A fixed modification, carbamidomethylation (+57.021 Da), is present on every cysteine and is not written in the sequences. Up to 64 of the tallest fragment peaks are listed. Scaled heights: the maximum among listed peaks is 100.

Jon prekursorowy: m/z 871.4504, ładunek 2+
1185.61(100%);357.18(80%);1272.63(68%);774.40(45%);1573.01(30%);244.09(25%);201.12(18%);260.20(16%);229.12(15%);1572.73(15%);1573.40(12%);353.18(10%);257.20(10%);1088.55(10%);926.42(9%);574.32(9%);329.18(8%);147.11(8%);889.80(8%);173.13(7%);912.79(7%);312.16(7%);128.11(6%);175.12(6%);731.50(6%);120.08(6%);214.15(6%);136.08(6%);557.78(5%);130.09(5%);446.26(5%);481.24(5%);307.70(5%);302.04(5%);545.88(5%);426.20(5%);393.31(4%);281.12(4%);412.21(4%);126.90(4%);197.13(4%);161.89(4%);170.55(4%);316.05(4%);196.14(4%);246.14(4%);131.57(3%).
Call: IDQISPNSIAEQADLK
Probability: 0.99
Modified residues: none
Chemical formula: C74H124N20O28
Monoisotopic mass: 1740.8894 Da
Share of listed intensity explained: 65%
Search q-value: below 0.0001
Neutral mass: 1740.886 Da
Peak assignments: 147.11 is y1 +K, 260.20 is y2 +L, 446.26 is y4 +AD, 574.32 is y5 +Q, 774.40 is y7 +AE, 1088.55 is y10 +NSI, 1185.61 is y11 +P, 1272.63 is y12 +S, 229.12 is b2 +ID, 357.18 is b3 +Q, 130.09 is y1-NH3, 201.12 is a2, 329.18 is a3, 244.09 is int. DQ

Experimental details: Organism(s): Schistosoma mansoni. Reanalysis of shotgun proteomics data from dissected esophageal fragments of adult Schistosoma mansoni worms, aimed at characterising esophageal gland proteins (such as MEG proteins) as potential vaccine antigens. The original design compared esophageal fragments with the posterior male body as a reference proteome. Experimental condition: material: esophageal fragment of adult worm; time: adult, 45 days after mouse infection. The proteins underwent trypsin digestion. Instrument: Q Exactive HF.